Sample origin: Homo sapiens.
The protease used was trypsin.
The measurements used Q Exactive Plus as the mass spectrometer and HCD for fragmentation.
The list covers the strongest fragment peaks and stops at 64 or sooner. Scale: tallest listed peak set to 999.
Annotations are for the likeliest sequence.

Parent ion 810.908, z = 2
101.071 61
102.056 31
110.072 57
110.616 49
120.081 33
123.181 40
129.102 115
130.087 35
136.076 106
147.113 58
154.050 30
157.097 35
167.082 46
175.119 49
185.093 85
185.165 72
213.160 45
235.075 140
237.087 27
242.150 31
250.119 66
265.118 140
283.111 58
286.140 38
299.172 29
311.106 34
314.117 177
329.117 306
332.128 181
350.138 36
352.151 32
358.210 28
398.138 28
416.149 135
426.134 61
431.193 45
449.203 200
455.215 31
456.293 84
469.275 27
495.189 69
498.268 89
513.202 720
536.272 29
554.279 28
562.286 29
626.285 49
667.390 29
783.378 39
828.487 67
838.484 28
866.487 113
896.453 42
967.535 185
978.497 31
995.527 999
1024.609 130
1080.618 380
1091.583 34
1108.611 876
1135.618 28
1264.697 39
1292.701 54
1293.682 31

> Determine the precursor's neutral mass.
The value is 1619.801 Da, the product of (m/z − 1.00728) and 2.

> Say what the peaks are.
mz,ion
995.527,b9+
1108.611,b10+
513.202,y4+
1080.618,a10+
329.117,y2+
449.203,y4-CH4SO+
967.535,a9+
332.128,int. PSM(ox)
314.117,int. PSM(ox)-H2O
235.075,int. SM(ox)
265.118,y2-CH4SO+
416.149,y3+
866.487,b8+
136.076,imm Y
498.268,b9++
185.093,int. PS
456.293,b4+
185.165,a2+
495.189,y4-H2O+
101.071,imm Q
1292.701,b12+
626.285,y5+
167.082,int. PS-H2O
213.160,b2+
1264.697,a12+
157.097,int. PS-CO
1091.583,b10-NH3+
311.106,y2-H2O+
352.151,y3-CH4SO+
978.497,b9-NH3+
102.056,imm E
667.390,b6+
562.286,y5-CH4SO+
838.484,a8+
398.138,y3-H2O+

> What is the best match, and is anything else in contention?
VLSRPNAQELPSM(ox)Y (99%)

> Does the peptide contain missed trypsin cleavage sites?
Count: 0.

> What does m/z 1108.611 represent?
m/z: 1108.611 | Ion: b10+ | Description: the first 10 residues (VLSRPNAQEL), charge 1+

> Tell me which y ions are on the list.
y2, y3, y4 and y5.

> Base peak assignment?
m/z 995.527 represents b9+, namely the first 9 residues (VLSRPNAQE), charge 1+.